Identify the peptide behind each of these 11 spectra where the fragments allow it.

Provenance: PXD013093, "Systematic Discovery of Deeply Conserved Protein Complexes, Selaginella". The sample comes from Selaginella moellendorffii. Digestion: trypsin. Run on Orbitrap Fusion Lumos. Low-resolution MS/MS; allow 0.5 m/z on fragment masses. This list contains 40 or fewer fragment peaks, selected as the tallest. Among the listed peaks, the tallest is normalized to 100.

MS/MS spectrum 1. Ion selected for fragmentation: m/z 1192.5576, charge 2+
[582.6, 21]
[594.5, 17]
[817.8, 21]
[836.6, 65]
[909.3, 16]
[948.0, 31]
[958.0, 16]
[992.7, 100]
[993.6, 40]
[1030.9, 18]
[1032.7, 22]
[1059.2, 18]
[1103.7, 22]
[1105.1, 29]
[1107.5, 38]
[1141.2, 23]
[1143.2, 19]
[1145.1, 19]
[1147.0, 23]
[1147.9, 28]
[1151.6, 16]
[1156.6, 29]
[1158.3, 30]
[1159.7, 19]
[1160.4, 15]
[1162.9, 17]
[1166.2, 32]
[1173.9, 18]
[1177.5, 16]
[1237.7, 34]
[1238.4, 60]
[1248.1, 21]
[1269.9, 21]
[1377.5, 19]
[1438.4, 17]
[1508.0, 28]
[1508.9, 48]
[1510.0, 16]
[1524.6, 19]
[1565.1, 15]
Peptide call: no confident match

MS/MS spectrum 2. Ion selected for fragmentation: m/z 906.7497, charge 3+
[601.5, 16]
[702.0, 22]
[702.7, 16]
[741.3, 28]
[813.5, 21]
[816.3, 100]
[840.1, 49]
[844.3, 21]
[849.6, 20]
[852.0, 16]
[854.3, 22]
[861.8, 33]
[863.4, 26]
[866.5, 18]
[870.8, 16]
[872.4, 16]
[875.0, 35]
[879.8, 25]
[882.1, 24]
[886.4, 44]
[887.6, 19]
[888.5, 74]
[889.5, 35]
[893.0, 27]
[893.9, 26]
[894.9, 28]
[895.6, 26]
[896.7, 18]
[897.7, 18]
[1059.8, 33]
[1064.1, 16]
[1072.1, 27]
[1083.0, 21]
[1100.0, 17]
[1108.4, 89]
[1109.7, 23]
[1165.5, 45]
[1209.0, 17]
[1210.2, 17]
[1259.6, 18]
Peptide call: unassigned

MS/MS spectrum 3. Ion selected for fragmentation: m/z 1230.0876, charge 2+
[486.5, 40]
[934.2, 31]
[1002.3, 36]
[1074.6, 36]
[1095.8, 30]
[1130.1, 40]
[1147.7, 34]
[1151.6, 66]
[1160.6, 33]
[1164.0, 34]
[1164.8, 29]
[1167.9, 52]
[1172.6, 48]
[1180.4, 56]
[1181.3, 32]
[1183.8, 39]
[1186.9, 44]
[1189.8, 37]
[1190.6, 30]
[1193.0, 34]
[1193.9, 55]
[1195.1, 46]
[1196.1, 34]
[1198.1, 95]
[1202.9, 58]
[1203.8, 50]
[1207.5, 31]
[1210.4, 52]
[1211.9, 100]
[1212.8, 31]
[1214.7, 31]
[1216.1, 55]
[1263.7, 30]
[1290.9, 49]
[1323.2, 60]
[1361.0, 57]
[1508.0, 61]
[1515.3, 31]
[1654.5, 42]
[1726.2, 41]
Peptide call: LAMVM(+31.99)GVFAFENAM(+15.99)LNGEPLEK - 20%; else LAM(+31.99)VMGVFAFENAM(+15.99)LNGEPLEK - 15%
Positional isomers that this scan does not fully resolve.
Annotated peaks for the leading candidate: 486.5 y4+, 1361.0 y12+, 1508.0 y13+, 1726.2 y15+

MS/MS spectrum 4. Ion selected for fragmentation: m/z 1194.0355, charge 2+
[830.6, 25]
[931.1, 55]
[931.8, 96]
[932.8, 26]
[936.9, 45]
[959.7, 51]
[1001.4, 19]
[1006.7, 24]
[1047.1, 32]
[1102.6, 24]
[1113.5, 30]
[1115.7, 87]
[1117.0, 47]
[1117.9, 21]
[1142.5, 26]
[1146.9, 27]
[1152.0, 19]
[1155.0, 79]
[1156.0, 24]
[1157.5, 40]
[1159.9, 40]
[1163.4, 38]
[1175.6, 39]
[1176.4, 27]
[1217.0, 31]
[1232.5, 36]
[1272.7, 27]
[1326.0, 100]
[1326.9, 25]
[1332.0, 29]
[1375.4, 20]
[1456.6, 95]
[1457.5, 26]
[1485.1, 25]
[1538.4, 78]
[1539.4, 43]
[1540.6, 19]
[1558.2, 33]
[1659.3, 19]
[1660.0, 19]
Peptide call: FFGGSFSNW(+31.99)PIGVESYEFER - 35%
Annotated peaks: 830.6 y6+, 959.7 y7+, 1115.7 y9+, 1326.0 y11+, 1047.1 y18++, 1159.9 b10+, 1272.7 b11+, 1558.2 b14+, 1326.9 y11+ isotope

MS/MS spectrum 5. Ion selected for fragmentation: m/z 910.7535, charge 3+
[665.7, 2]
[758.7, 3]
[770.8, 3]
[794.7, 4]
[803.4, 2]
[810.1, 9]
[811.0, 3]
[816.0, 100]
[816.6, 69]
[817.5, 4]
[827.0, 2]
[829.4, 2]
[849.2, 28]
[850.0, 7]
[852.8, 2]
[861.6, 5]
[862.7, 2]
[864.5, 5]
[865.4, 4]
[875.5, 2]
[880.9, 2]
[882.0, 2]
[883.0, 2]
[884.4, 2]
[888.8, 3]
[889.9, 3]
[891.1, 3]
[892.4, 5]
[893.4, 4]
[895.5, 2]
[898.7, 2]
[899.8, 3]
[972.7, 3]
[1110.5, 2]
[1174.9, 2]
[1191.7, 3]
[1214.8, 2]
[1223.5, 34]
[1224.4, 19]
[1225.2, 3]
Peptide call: LAVPEM(+15.99)ESGAPDSVHATDGTVEESQR with an M+2 precursor - 45%
Annotated peaks: 864.5 y16++, 1223.5 y23++, 849.2 y24+++, 810.1 y23-H2O+++ or y23-NH3+++, 816.0 y15++ or y23+++

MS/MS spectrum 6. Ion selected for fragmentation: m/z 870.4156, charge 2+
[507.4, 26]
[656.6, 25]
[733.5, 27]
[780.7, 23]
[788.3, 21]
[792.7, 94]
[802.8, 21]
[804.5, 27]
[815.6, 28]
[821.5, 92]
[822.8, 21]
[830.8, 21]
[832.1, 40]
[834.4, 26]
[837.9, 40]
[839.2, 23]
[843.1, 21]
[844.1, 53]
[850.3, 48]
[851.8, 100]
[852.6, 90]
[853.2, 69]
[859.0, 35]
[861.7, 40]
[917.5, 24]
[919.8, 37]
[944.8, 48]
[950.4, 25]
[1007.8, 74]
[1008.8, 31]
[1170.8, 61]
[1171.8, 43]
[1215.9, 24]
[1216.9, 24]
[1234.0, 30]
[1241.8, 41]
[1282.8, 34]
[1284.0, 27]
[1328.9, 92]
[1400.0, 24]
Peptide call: VGPSASAYWNTVSTN(+0.98)GK - 90%
Bonds covered: 8 of 16
Annotated peaks: 507.4 y5+, 821.5 y8+, 1007.8 y9+, 1170.8 y10+, 1241.8 y11+, 1328.9 y12+, 1400.0 y13+, 792.7 y15++, 733.5 b8+, 919.8 b9+, 1234.0 b12+, 804.5 y8-NH3+, 1215.9 b12-H2O+, 861.7 p-H2O++, 1008.8 y9+ isotope, 1171.8 y10+ isotope

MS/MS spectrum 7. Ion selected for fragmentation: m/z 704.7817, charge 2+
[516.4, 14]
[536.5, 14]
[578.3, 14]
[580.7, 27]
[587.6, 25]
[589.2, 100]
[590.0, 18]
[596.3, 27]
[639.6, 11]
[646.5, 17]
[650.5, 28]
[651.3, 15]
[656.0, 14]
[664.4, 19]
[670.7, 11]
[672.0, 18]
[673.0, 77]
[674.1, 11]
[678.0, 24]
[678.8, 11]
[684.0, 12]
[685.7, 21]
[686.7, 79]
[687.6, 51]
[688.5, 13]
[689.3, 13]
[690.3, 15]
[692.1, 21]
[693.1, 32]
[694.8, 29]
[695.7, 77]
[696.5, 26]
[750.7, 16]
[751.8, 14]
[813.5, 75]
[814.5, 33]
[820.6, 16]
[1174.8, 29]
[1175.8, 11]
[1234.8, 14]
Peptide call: SMM(+31.99)DVYNDM(+15.99)VR - 15%; else SM(+31.99)MDVYNDM(+15.99)VR - 15%
Positional isomers that this scan does not fully resolve.
Annotated peaks for the leading candidate: 536.5 y4+, 650.5 y5+, 813.5 y6+, 596.3 b5+, 1234.8 b10+, 578.3 b5-H2O+, 695.7 p-H2O++, 814.5 y6+ isotope

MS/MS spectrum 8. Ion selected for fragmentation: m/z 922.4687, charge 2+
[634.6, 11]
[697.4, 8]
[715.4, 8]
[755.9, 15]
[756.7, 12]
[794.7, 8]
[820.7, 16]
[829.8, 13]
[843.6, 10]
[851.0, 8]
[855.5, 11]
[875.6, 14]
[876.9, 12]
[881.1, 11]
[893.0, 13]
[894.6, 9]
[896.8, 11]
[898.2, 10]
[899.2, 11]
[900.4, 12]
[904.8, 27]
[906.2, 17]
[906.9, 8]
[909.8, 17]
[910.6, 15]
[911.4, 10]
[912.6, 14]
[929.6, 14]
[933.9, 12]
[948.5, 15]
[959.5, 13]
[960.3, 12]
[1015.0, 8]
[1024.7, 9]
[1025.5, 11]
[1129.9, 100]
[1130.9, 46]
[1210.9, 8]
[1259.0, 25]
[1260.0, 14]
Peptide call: GEN(+0.98)GNLEPVLWQLAFR - 45%; else GENGN(+0.98)LEPVLWQLAFR - 15%
Positional isomers that this scan does not fully resolve.
Annotated peaks for the leading candidate: 634.6 y5+, 820.7 y6+, 933.9 y7+, 1129.9 y9+, 1259.0 y10+, 829.8 y14++, 715.4 b7+, 1024.7 b10+, 1210.9 b11+, 697.4 b7-H2O+, 1130.9 y9+ isotope, 1260.0 y10+ isotope

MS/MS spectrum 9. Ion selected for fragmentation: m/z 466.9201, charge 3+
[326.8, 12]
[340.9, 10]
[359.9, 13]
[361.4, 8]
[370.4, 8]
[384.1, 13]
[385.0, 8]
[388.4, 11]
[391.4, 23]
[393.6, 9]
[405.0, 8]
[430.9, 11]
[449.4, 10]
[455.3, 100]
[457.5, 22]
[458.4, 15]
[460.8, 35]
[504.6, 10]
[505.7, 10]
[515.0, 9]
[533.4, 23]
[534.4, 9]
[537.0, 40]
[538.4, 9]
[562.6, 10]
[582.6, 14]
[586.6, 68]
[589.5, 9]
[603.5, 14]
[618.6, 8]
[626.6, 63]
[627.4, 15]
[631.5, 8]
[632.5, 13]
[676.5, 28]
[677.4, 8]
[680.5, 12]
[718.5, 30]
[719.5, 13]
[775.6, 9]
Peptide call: KLQYFSDQLQK with an M+1 precursor - 98%
Bonds covered: 7 of 10
Annotated peaks: 388.4 y3+, 631.5 y5+, 718.5 y6+, 359.9 y6++, 515.0 y8++, 533.4 b4+, 680.5 b5+, 340.9 b5++, 562.6 b9++, 626.6 b10++, 460.8 p-H2O+++, 534.4 b4+ isotope, 719.5 y6+ isotope

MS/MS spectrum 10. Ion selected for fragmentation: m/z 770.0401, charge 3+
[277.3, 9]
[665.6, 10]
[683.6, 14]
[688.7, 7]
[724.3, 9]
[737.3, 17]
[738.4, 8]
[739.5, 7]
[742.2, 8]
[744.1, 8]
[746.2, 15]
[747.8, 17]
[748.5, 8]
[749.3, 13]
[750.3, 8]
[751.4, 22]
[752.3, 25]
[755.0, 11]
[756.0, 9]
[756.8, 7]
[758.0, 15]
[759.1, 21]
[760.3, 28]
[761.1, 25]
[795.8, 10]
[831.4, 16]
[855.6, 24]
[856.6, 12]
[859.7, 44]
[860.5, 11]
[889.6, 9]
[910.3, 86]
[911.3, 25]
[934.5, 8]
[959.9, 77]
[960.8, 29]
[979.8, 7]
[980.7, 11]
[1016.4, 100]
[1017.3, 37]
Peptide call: FEIVTGAVDVDDNKGEAEAEAK with an M+1 precursor - 65%; else FEIVTGAVDVDDN(+0.98)KGEAEAEAK - 35%
The 1 Da shift has two readings: isotope or deamidation.
Annotated peaks for the leading candidate: 746.2 y14++, 795.8 y15++, 831.4 y16++, 859.7 y17++, 910.3 y18++, 959.9 y19++, 1016.4 y20++, 277.3 b2+, 752.3 b14++

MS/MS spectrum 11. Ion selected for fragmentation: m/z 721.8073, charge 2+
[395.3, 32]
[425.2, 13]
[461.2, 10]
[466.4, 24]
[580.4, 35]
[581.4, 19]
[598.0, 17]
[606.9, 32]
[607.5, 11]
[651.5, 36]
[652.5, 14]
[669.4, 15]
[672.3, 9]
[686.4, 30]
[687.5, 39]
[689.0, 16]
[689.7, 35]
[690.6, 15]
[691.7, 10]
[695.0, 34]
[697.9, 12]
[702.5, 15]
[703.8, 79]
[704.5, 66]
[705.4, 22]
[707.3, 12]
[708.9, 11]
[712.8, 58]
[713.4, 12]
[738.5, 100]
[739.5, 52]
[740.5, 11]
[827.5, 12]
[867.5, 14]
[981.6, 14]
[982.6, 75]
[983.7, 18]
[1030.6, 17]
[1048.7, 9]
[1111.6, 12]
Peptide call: ETTEN(+0.98)ESANAGYR - 85%; else ETTENESAN(+0.98)AGYR - 10%
Positional isomers that this scan does not fully resolve.
Bonds covered: 9 of 12 | Protein: Photosystem II protein D1 (psbA, C7B2F5)
Annotated peaks for the leading candidate: 395.3 y3+, 466.4 y4+, 580.4 y5+, 651.5 y6+, 738.5 y7+, 867.5 y8+, 982.6 y9+, 1111.6 y10+, 606.9 y11++, 461.2 b4+, 705.4 b6+, 1048.7 b10+, 598.0 y11-H2O++, 1030.6 b10-H2O+, 712.8 p-H2O++, 652.5 y6+ isotope, 739.5 y7+ isotope, 983.7 y9+ isotope